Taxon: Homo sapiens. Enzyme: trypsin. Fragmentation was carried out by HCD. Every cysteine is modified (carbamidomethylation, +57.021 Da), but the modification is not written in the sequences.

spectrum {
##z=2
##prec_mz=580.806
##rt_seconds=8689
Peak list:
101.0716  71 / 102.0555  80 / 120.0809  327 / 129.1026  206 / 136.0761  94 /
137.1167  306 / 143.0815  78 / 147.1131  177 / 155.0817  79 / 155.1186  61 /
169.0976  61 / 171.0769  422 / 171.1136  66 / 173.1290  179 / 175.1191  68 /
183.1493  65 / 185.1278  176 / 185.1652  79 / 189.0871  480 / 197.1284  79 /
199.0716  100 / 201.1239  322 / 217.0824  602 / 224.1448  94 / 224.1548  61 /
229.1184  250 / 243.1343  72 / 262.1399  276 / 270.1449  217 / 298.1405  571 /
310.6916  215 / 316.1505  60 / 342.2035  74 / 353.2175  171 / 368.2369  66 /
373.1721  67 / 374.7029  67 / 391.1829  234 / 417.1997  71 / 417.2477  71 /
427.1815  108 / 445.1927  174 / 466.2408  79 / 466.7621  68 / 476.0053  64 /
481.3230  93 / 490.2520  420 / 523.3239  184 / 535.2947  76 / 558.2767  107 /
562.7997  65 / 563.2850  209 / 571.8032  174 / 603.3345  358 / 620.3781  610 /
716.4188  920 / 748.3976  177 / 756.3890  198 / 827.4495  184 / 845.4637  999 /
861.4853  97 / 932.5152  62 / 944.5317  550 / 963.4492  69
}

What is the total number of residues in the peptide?
It has 10 residues.

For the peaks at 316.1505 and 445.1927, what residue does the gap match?
Spacing 129.0422 -> glutamate (E), residue mass 129.0426.

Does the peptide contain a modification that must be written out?
Yes. Present: deamidation on N1.

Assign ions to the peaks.
147.11 -> y1 +K, 262.14 -> y2 +D, 391.18 -> y3 +E, 490.25 -> y4 +V, 603.33 -> y5 +L, 716.42 -> y6 +L, 845.46 -> y7 +E, 944.53 -> y8 +V, 217.08 -> b2 +N(deam)T, 316.15 -> b3 +V, 445.19 -> b4 +E, 558.28 -> b5 +L, 129.10 -> y1-H2O, 373.17 -> y3-H2O, 827.45 -> y7-H2O, 199.07 -> b2-H2O, 298.14 -> b3-H2O, 427.18 -> b4-H2O, 189.09 -> a2, 417.20 -> a4, 571.80 -> parent-H2O²⁺, 173.13 -> TV-CO internal, 201.12 -> TV internal, 229.12 -> VE internal, 243.13 -> EL internal, 342.20 -> VEL internal, 102.06 -> imm. E

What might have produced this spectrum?
N(deam)TVELLVEDK (confidence 0.99)

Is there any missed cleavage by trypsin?
There are none.

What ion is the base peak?
The peak at m/z 845.4637 comes from y7, that is, the last 7 residues (ELLVEDK), charge 1+.